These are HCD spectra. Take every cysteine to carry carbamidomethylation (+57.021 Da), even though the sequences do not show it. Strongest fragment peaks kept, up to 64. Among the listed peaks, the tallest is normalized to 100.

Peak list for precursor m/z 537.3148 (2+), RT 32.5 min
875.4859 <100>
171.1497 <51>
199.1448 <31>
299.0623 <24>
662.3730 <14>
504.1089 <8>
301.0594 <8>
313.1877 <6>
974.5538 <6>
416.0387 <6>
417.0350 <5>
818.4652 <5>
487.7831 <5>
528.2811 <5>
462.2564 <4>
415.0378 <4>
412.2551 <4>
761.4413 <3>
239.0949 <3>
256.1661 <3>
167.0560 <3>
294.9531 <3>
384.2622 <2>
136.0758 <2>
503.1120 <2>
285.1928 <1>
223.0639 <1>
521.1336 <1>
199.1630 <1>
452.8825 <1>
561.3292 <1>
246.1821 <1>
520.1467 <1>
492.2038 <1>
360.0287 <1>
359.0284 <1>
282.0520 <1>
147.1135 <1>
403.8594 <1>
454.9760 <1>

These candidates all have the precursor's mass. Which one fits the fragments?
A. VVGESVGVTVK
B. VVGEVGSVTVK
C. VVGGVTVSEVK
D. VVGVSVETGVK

Option C. b and y ions matched in the spectrum: 8 for A, 8 for B, 14 for C and 8 for D.

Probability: 99%
Fragment annotation:
* 875.4859 = y9
* 171.1497 = a2
* 199.1448 = b2
* 662.3730 = y6
* 313.1877 = b4
* 974.5538 = y10
* 818.4652 = y8
* 487.7831 = y10^2
* 462.2564 = y4
* 412.2551 = b5
* 761.4413 = y7
* 256.1661 = b3
* 384.2622 = a5
* 285.1928 = a4
* 561.3292 = y5
* 246.1821 = y2
* 147.1135 = y1